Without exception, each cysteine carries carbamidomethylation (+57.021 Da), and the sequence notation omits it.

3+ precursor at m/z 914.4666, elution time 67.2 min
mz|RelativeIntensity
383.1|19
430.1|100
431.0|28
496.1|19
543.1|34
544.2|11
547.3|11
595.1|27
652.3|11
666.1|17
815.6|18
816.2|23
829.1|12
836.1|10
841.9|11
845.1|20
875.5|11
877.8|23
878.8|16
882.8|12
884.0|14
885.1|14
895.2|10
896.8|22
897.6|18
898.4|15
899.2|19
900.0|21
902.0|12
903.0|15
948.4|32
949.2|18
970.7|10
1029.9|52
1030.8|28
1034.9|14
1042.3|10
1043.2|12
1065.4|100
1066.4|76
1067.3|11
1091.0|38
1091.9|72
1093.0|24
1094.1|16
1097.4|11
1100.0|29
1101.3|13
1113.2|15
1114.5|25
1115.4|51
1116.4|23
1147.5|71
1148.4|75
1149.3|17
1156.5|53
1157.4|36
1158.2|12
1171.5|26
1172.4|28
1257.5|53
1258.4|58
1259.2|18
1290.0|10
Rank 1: QVGDLVAYAGHPLGSYAEEQILPADK
Reliability: high
Mods: none
Molecular formula: C123H189N31O40
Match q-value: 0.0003
Measured neutral mass: 2740.378 Da
Residues the ladder does not order: Q1-V2, G3-D4, A9-H11, P12-I21, P23-K26
Ion assignments: y(4) (430.1); y(20)(2+) (1065.4); b(22)(2+) (1156.5); y(24)(2+) (1257.5); y(19)(2+) (1029.9); y(21)(2+) (1115.4); b(21)-18(2+) (1091.0); y(5) (543.1); y(18)(2+) (948.4); b(21)(2+) (1100.0); y(4) isotope (431.0); y(22)(2+) (1171.5); y(15)(2+) (816.2); b(4)-17 (383.1); y(5) isotope (544.2)

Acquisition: Cleavage enzyme: trypsin. Fragmentation by CID. MS2 resolution: low (0.5 m/z tolerance).